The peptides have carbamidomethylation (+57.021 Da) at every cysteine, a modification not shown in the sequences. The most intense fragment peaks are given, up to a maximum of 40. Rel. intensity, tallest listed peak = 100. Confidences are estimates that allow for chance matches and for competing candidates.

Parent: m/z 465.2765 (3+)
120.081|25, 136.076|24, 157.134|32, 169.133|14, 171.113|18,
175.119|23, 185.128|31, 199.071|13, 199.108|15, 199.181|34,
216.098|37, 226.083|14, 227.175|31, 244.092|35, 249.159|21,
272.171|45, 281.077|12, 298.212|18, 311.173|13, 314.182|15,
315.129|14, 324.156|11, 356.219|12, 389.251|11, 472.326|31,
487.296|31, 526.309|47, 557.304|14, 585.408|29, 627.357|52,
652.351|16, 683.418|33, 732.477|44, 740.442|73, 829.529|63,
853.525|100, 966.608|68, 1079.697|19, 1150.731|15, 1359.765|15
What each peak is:
175.119 → y1 +R
389.251 → y3 +LT
526.309 → y4 +H
627.357 → y5 +T
314.182 → y5(2+)
740.442 → y6 +L
853.525 → y7 +L
966.608 → y8 +L
1079.697 → y9 +L
1150.731 → y10 +A
244.092 → b2 +NE
315.129 → b3 +A
226.083 → b2-H2O
216.098 → a2
157.134 → int. AL-CO
185.128 → int. AL
199.181 → int. LL-CO
227.175 → int. LL
298.212 → int. ALL
Candidates:
1. NEALLLLTHLTR: 99%
Elemental formula: C62H108N18O18; Error: -0.9 ppm; Explained intensity: 57%

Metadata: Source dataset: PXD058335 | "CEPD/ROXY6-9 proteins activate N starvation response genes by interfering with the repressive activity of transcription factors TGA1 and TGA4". The sample was sourced from Arabidopsis thaliana. Sample details: strain: Col-0; material: root; treatment: biotin 150 µM, 1 h; extract: streptavidin pull-down of biotinylated proteins. The sample was digested using trypsin. Acquisition instrument: Q Exactive HF. The software merged each recognised isotope cluster into one peak at charge 1.